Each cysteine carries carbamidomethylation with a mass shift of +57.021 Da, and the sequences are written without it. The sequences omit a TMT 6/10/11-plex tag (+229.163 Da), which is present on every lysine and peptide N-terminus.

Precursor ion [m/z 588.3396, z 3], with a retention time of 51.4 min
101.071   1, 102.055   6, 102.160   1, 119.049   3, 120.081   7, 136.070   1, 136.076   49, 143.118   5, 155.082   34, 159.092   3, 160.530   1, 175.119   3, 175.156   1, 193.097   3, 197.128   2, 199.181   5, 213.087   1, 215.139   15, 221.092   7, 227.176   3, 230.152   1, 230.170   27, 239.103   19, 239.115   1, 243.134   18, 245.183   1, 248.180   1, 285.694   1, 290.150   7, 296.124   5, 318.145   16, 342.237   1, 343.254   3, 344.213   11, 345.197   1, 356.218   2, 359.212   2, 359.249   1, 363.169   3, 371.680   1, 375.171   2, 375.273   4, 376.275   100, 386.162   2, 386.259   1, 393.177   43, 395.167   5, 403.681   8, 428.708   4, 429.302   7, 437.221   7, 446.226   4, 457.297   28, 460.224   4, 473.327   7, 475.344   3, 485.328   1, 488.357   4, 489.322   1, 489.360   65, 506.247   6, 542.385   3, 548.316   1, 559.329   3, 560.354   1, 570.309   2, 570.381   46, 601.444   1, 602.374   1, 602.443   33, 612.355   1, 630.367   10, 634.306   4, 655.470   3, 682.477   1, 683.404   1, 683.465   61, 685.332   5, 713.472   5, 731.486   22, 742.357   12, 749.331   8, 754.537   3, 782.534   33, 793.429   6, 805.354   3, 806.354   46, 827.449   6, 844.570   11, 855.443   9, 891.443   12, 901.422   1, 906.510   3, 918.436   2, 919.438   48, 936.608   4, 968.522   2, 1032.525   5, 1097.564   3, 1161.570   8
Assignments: 376.275 (y1), 489.360 (y2), 919.438 (b6), 806.354 (b5), 602.443 (y3), 230.170 (whole tag), 731.486 (y4), 742.357 (b5-CH4SO), 891.443 (a6), 844.570 (y5), 855.443 (b6-CH4SO), 1161.570 (b8), 749.331 (b4), 506.247 (b2), 102.055 (immonium E), 685.332 (b4-CH4SO), 1032.525 (b7), 713.472 (y4-H2O), 634.306 (b3), 1097.564 (b8-CH4SO), 359.212 (b1), 570.309 (b3-CH4SO), 968.522 (b7-CH4SO), 356.218 (ILE internal), 901.422 (b6-H2O), 101.071 (immonium Q), 359.249 (y1-NH3), 245.183 (y2 2+)
Ranking:
  EM(+15.99)QDGILELIK [0.99]
Formula: C72[13C]8H137N15[15N]2O24S
Calculated monoisotopic mass: 1761.9952 Da
Error: +1.0 ppm
Bond coverage: 10 of 10
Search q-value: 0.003

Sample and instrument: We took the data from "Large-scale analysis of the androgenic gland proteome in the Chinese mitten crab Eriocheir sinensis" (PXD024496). The sample under study is from Eriocheir sinensis. Proteome profiling of the androgenic gland of the Chinese mitten crab, part of a genome project that combined multiple omics to study sexual development. Androgenic gland samples from three crabs were analysed with no experimental groups. Sample conditions: material: androgenic gland. Protease for the digest: trypsin. These are HCD spectra acquired on Q Exactive HF.